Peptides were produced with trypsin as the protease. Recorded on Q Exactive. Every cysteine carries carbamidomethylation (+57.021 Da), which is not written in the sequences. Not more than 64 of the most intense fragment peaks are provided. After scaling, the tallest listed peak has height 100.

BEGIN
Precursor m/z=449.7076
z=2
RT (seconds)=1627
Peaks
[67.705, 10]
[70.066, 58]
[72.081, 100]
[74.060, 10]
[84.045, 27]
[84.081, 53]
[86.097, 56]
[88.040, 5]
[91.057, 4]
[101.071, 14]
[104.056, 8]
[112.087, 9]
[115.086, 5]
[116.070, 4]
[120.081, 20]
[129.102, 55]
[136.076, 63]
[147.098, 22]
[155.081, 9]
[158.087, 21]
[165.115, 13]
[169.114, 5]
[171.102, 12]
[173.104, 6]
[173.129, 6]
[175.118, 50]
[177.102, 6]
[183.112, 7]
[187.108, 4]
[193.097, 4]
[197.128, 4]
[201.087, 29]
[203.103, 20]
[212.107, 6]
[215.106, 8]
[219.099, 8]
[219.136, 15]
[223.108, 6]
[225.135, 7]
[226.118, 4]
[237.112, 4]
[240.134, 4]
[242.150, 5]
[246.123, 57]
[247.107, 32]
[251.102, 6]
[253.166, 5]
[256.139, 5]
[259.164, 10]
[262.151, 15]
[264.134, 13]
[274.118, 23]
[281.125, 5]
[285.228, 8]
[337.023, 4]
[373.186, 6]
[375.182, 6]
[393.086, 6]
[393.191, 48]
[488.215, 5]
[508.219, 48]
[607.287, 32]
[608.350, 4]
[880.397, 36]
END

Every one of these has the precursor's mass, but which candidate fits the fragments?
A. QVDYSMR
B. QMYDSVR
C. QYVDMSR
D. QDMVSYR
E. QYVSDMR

Best fit: C

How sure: secure
Interpreted peaks: 175.118 y1 +R; 262.151 y2 +S; 393.191 y3 +M; 508.219 y4 +D; 607.287 y5 +V; 375.182 y3-H2O; 274.118 b2-H2O; 373.186 b3-H2O; 488.215 b4-H2O; 101.071 a1; 264.134 a2; 72.081 imm(V); 84.045 imm(Q-NH3); 88.040 imm(D); 112.087 imm(R-NH3); 136.076 imm(Y)